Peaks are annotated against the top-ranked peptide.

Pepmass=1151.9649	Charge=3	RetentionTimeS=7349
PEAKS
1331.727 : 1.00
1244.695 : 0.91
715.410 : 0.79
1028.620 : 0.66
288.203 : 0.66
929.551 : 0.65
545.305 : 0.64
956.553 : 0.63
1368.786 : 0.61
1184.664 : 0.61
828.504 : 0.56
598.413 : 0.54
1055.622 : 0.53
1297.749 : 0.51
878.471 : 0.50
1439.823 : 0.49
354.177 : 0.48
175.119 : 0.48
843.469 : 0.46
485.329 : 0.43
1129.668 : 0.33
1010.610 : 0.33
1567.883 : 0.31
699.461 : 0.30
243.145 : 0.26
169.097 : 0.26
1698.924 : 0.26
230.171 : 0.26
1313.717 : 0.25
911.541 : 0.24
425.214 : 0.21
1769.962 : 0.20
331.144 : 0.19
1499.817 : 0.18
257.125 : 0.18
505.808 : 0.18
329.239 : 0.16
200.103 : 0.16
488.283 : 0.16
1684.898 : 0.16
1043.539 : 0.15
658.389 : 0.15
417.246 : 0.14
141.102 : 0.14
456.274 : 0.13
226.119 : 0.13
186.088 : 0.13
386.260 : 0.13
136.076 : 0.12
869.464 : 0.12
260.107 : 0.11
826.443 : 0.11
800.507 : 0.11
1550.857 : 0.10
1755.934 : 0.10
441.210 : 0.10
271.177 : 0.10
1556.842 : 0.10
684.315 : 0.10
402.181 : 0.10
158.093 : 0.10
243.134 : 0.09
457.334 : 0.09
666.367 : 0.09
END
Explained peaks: 175.119 = y1 +R, 288.203 = y2 +I, 417.246 = y3 +E, 488.283 = y4 +A, 545.305 = y5 +G, 658.389 = y6 +L, 715.410 = y7 +G, 843.469 = y8 +Q, 956.553 = y9 +L, 1055.622 = y10 +V, 1184.664 = y11 +E, 1297.749 = y12 +L, 1368.786 = y13 +A, 1439.823 = y14 +A, 1567.883 = y15 +Q, 1698.924 = y16 +M, 1769.962 = y17 +A, 329.239 = b1 +(tmt)-V, 386.260 = b2 +G, 485.329 = b3 +V, 598.413 = b4 +I, 699.461 = b5 +T, 828.504 = b6 +E, 929.551 = b7 +T, 1028.620 = b8 +V, 1129.668 = b9 +T, 1244.695 = b10 +D, 1331.727 = b11 +S, 1499.817 = b13 +PA, 1556.842 = b14 +G, 1684.898 = b15 +Q, 1755.934 = b16 +A, 158.093 = y1-NH3, 271.177 = y2-NH3, 826.443 = y8-NH3, 1550.857 = y15-NH3, 911.541 = b7-H2O, 1010.610 = b8-H2O, 1313.717 = b11-H2O, 457.334 = a3, 800.507 = a6, 141.102 = int(PA-CO), 169.097 = int(PA), 186.088 = int(GQ), 200.103 = int(QA), 226.119 = int(PAG), 243.134 = int(LE), 257.125 = int(AGQ), 260.107 = int(MQ), 331.144 = int(QAM), 354.177 = int(PAGQ), 402.181 = int(AMQA), 425.214 = int(PAGQA), 230.171 = intact tag
Leading candidate: (tmt)-VGVITETVTDSPAGQAMQAALEVLQGLGAEIR
Certainty: very likely
Formula: C146[13C]4H254N39[15N]O50S
Explained intensity: 91%
Neutral mass: 3452.873 Da
Order not shown by the fragments: P12-A13

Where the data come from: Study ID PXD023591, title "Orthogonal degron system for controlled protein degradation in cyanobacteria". The sample is from Synechococcus elongatus PCC 7942 = FACHB-805. Sample conditions: strain: PCC 7942; method: TMT labelling, nanoLC-MS/MS Q Exactive HF-X, HCD DDA; mixed conditions: uninduced, 2 h induced, 4 h induced degron system (3 replicates each). Proteins were digested with trypsin.